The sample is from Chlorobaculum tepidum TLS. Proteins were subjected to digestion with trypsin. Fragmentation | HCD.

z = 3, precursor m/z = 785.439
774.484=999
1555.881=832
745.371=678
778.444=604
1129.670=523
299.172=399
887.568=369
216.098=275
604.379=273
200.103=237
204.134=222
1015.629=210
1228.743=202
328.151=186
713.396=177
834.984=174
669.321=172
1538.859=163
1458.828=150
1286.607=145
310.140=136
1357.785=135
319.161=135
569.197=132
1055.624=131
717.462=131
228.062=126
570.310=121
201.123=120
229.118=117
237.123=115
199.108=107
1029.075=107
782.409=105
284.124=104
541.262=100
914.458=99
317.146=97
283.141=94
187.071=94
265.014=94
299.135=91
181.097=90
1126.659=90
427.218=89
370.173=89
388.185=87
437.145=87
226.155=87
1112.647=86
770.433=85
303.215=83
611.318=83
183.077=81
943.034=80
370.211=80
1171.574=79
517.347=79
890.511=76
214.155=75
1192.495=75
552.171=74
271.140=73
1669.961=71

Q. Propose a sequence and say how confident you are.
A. VAQATSQLPTEVNQIGISTIKR 0.99

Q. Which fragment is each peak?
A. {"y7": 774.484, "y14": 1555.881, "y14^2+": 778.444, "y10": 1129.670, "b3": 299.172, "y8": 887.568, "internal SQ": 216.098, "y5": 604.379, "internal AQ": 200.103, "y9": 1015.629, "y11": 1228.743, "internal PTE": 328.151, "y15^2+": 834.984, "b7-NH3": 669.321, "y14-NH3": 1538.859, "y13": 1458.828, "internal PTE-H2O": 310.140, "y12": 1357.785, "y6": 717.462, "internal IS": 201.123, "internal EV": 229.118, "internal PT": 199.108, "b8-NH3": 782.409, "b6-NH3": 541.262, "internal TSQ": 317.146, "internal TSQ-H2O": 299.135, "internal PT-H2O": 181.097, "internal PTEV": 427.218, "internal QATS": 388.185, "y10-NH3": 1112.647, "y2": 303.215, "b4": 370.211, "y4": 517.347, "y16-NH3^2+": 890.511, "internal AQA": 271.140}